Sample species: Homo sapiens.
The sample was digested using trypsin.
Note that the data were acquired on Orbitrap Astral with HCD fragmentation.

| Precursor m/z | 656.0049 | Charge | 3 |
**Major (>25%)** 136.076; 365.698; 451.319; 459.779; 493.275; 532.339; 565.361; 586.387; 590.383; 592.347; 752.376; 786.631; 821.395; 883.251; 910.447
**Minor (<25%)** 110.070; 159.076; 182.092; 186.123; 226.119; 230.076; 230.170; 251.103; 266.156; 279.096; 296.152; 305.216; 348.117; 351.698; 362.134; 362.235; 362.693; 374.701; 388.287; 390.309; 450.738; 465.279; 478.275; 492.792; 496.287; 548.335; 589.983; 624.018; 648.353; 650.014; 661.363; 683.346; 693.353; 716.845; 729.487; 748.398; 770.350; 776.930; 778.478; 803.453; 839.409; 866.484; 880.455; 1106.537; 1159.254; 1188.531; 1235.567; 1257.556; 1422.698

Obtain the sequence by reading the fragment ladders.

Converting the precursor at m/z 656.0049 (3+) to neutral mass gives 1964.993 Da.

For the y series, read from the C-terminus and start from water plus a proton (19.018):
y1 451.319: +432.301 = K(+304.21)
y2 565.361: +114.042 = N
y4 778.478: +213.117 = tentatively G + R, or N + V, order unknown
Interval from the last y ion to the full peptide (MH+): 1187.52 = a gap, left open

From a start of one proton (1.007), the b ions read from the N-terminal end:
b1 362.235: +361.228 = G with the terminal +304.21
b2 493.275: +131.040 = M
b3 592.347: +99.072 = V
b4 752.376: +160.029 = C(+57.02)
b5 839.409: +87.033 = S
b6 910.447: +71.038 = A
b8 1188.531: +278.084 = tentatively D + Y, or M + M(+15.99), order unknown

Result: [TMTpro]-GMVC[Carbamidomethyl]SA(278.084 Da)(213.117 Da)NK[TMTpro], incomplete where a mass is shown.

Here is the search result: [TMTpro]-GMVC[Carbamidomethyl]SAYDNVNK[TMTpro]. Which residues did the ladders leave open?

The gap of 278.084 is YD, calculated 278.090.
The gap of 213.117 is NV, calculated 213.111.
The whole peptide comes to 1964.995 Da, against 1964.993 measured.

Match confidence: firm
Annotated peaks:
451.319 y1
565.361 y2
778.478 y4
362.235 b1
493.275 b2
592.347 b3
752.376 b4
839.409 b5
910.447 b6
1188.531 b8
548.335 y2-17
821.395 b5-18
465.279 a2
650.014 parent-18^3
159.076 internal-SA
230.076 internal-DN
251.103 internal-YD-28
279.096 internal-YD
136.076 imm Y
305.216 tag ion